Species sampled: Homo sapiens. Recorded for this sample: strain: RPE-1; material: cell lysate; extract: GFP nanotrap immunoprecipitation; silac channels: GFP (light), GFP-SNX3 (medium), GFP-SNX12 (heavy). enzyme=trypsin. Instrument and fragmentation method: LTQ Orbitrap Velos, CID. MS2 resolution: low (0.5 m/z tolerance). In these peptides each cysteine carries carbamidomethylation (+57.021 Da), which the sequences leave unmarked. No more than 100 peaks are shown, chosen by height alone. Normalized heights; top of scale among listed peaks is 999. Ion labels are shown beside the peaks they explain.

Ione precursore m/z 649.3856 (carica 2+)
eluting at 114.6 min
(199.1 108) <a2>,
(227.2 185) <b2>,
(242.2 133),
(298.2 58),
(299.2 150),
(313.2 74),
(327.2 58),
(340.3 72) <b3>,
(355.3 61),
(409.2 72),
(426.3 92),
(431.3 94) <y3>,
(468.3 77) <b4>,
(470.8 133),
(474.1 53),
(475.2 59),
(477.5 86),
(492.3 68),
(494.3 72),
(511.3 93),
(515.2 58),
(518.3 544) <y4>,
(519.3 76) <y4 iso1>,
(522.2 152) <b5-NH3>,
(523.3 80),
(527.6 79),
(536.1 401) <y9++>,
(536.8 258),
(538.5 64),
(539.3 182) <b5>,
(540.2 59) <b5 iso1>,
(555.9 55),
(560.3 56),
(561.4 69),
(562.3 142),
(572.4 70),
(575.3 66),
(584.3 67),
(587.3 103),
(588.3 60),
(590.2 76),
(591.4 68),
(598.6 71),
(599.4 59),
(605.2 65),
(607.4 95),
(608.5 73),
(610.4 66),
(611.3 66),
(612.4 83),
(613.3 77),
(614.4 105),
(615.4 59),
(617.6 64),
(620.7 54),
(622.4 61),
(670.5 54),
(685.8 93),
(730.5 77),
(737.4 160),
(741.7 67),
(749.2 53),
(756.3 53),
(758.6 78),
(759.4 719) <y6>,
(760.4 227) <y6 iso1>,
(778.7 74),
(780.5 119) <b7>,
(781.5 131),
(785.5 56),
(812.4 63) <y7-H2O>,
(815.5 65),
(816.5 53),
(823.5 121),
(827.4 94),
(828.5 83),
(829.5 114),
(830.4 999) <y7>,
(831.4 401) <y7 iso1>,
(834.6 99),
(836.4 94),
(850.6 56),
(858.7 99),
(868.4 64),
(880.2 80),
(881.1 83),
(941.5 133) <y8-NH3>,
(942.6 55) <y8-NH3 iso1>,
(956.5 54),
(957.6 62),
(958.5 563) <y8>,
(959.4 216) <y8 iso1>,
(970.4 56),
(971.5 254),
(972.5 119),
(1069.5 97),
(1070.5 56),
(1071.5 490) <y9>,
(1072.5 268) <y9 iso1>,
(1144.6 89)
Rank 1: LLLQAIQSFEK[Label:13C(6)15N(2)]
Estimated probability: 0.99
Competing matches: nothing close
Modifications: a heavy SILAC label on K11 | Backbone bonds with an ion: 6 of 10 | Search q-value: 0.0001 | Protein match: Inhibitor of nuclear factor kappa-B kinase subunit beta (IKBKB, O14920) | Position in protein: 593-603 | Protein's organism: Homo sapiens | Observed mass: 1296.757 Da